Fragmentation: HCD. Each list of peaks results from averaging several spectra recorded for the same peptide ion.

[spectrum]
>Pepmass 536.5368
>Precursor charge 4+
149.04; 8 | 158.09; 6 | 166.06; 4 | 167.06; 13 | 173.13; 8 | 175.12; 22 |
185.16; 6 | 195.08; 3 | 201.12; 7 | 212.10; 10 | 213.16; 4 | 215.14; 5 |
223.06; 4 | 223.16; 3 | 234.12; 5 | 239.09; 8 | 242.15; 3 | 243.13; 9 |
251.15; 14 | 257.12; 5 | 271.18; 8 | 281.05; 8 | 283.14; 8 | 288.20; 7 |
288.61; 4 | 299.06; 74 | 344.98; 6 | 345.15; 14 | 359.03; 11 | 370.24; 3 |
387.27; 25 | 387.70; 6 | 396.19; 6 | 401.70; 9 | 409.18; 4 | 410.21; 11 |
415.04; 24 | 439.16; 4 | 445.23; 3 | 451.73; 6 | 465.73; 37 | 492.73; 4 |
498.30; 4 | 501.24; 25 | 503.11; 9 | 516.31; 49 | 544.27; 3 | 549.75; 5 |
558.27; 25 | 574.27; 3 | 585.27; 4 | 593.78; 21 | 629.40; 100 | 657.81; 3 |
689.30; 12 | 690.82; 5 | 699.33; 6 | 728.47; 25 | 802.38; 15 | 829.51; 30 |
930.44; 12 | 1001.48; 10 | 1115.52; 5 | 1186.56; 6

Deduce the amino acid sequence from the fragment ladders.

Neutral mass 2142.118 Da (precursor m/z 536.5368, 4+).

Start at 19.018 (water plus a proton) and follow the y series from the C-terminus:
y1 175.12: +156.10 = R
y2 288.20: +113.08 = L/I
y3 387.27: +99.07 = V
y4 516.31: +129.04 = E
y5 629.40: +113.09 = L/I
y6 728.47: +99.07 = V
y7 829.51: +101.04 = T
Gap from the last y ion to MH+: 1313.62 = a stretch of undetermined residues

From the N-terminus, the b series, with one proton (1.007) as its origin:
b2 251.15: +250.14 = a gap (could be H + L/I, in either order)
b4 445.23: +194.08 = a gap (could be G + H, in either order)
b5 574.27: +129.04 = E
b6 689.30: +115.03 = D
b7 802.38: +113.08 = L/I
b8 930.44: +128.06 = Q
b9 1001.48: +71.04 = A
b10 1115.52: +114.04 = N
b11 1186.56: +71.04 = A

Joining the ladders at b 1186.56 and y 829.51: 128.06 = Q

From these steps alone: [gap 250.14][gap 194.08]EDLQANAQTVLEVLR. I and L are not distinguished.

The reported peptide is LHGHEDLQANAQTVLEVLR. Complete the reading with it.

LH accounts for the 250.14 gap (calc. 250.143).
GH accounts for the 194.08 gap (calc. 194.080).
Peptide mass: 2142.118 Da (calculated).

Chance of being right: 99%
Matched peaks:
- 158.09: y1-17
- 173.13: int. TV-28
- 175.12: y1
- 185.16: int. VL-28
- 201.12: int. TV
- 213.16: int. VL
- 215.14: int. LE-28
- 223.16: a2
- 242.15: int. LQ
- 243.13: int. LE
- 251.15: b2
- 257.12: int. ANA
- 271.18: y2-17
- 288.20: y2
- 345.15: b6^2+
- 370.24: y3-17
- 387.27: y3
- 396.19: b11^3+
- 401.70: b7^2+
- 439.16: int. GHED
- 445.23: b4
- 465.73: b8^2+
- 492.73: b9-17^2+
- 498.30: y4-18
- 501.24: b9^2+
- 516.31: y4
- 549.75: b10-17^2+
- 558.27: b10^2+
- 574.27: b5
- 585.27: b11-17^2+
- 593.78: b11^2+
- 629.40: y5
- 657.81: b12^2+
- 689.30: b6
- 699.33: b13-18^2+
- 728.47: y6
- 802.38: b7
- 829.51: y7
- 930.44: b8
- 1001.48: b9
- 1115.52: b10
- 1186.56: b11